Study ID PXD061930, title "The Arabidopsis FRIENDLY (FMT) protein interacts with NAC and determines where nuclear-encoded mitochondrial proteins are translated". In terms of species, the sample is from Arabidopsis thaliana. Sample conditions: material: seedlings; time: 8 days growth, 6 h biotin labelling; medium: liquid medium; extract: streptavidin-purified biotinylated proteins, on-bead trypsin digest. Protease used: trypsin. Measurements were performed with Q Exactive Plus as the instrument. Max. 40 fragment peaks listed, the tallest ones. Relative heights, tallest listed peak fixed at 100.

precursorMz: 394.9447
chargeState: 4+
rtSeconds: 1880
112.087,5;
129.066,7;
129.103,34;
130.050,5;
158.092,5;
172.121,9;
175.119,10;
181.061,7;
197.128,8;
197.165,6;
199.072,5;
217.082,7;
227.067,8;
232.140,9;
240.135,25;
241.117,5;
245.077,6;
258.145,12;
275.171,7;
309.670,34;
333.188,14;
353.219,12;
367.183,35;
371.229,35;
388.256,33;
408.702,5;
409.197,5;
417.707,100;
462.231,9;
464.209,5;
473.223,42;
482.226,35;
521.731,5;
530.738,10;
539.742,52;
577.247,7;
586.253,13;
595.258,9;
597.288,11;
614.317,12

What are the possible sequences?
#1 KEIQDETDRETGR - high

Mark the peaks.
y7^2	417.707
y9^2	539.742
y8-H2O^2	473.223
y6^2	367.183
y8^2	482.226
b3	371.229
y5^2	309.670
b2-H2O	240.135
y3	333.188
b2	258.145
b3-H2O	353.219
b5	614.317
b5-NH3	597.288
y1	175.119
y9-H2O^2	530.738
y2	232.140
y4	462.231
y10-NH3^2	595.258
internal DE-H2O	227.067
internal TD	217.082
internal DE	245.077
y7-NH3^2	409.197
y1-NH3	158.092
internal TD-H2O	199.072
immonium R-NH3	112.087
y7-H2O^2	408.702
b2-NH3	241.117

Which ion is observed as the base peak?
m/z 417.707 is y7^2: the last 7 residues (TDRETGR), charge 2+.

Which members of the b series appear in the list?
b2, b3 and b5.

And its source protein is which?
Phragmoplastin DRP1A (DRP1A, P42697), residues 105 to 117; number of other genes with the same peptide: 1.

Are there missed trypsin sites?
2 in total, after K1 and R9.